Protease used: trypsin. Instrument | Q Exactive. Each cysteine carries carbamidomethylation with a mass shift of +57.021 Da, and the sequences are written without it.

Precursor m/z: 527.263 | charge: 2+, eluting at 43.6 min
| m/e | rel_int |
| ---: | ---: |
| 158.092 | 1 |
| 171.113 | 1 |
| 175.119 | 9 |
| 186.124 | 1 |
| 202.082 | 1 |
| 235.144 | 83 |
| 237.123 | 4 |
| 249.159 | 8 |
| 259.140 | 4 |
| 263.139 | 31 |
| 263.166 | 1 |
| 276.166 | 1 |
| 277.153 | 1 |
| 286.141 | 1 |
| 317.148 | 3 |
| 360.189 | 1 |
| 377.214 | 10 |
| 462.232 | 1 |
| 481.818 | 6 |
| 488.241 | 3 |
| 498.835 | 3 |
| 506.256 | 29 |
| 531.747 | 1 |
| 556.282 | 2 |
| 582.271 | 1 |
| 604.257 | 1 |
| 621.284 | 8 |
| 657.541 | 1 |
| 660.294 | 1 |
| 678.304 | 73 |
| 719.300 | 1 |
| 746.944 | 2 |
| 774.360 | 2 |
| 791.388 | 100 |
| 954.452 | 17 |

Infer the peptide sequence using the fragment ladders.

Neutral mass 1052.511 Da (precursor m/z 527.263, 2+).

y ions: C-terminus first, starting mass water plus a proton (19.018):
y1 175.119: +156.101 = R
y2 276.166: +101.047 = T
y3 377.214: +101.048 = T
y4 506.256: +129.042 = E
y5 621.284: +115.028 = D
y6 678.304: +57.020 = G
y7 791.388: +113.084 = L/I
y8 954.452: +163.064 = Y
Between the last y ion and the whole peptide (MH+): 99.07 = V

The spectrum matches VYLGDETTR, whose calculated mass is 1052.514 Da. The steps do not tell L from I, so the letters chosen there are not shown by the ladders.

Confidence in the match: very strong, 99%
Marked peaks: [(158.092, "y1-NH3"), (171.113, "internal LG"), (175.119, "y1"), (235.144, "a2"), (249.159, "internal YL-CO"), (259.140, "y2-NH3"), (263.139, "b2"), (276.166, "y2"), (277.153, "internal YL"), (286.141, "internal LGD"), (360.189, "y3-NH3"), (377.214, "y3"), (488.241, "y4-H2O"), (506.256, "y4"), (604.257, "y5-NH3"), (621.284, "y5"), (660.294, "y6-H2O"), (678.304, "y6"), (774.360, "y7-NH3"), (791.388, "y7"), (954.452, "y8")]